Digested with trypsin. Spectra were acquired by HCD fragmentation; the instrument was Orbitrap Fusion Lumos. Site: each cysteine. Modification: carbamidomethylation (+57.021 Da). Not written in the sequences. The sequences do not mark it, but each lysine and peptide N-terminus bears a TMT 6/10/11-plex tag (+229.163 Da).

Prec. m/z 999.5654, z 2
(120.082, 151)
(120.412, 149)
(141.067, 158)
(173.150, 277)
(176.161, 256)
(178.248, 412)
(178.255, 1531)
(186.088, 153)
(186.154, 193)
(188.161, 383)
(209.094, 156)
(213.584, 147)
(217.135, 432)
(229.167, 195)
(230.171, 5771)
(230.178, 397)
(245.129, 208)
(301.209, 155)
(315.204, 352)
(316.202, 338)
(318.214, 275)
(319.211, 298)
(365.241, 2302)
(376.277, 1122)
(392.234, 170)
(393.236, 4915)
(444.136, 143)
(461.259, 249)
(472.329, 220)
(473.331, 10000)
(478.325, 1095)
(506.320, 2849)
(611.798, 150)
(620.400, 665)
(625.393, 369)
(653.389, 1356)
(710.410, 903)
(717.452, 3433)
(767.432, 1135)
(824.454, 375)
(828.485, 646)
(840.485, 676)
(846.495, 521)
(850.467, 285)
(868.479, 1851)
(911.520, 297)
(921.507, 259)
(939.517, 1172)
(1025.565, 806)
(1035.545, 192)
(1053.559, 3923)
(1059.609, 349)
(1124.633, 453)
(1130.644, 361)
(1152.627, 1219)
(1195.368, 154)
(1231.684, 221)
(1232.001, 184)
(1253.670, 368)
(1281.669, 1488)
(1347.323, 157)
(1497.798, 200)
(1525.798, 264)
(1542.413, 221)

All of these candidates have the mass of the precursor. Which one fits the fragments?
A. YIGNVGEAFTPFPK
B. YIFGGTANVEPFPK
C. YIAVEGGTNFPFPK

YIFGGTANVEPFPK, labeled B.

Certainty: 99%
Interpreted peaks:
376.28	y1
473.33	y2
620.40	y3
717.45	y4
846.50	y5
1059.61	y7
1130.64	y8
1231.68	y9
393.24	b1
506.32	b2
653.39	b3
710.41	b4
767.43	b5
868.48	b6
939.52	b7
1053.56	b8
1152.63	b9
1281.67	b10
1525.80	b12
828.49	y5-H2O
850.47	b6-H2O
921.51	b7-H2O
1035.55	b8-H2O
365.24	a1
478.33	a2
625.39	a3
840.49	a6
911.52	a7
1025.57	a8
1124.63	a9
1253.67	a10
1497.80	a12
186.09	internal AN
217.14	internal PF-CO
245.13	internal PF
120.08	imm. F
230.17	tag ion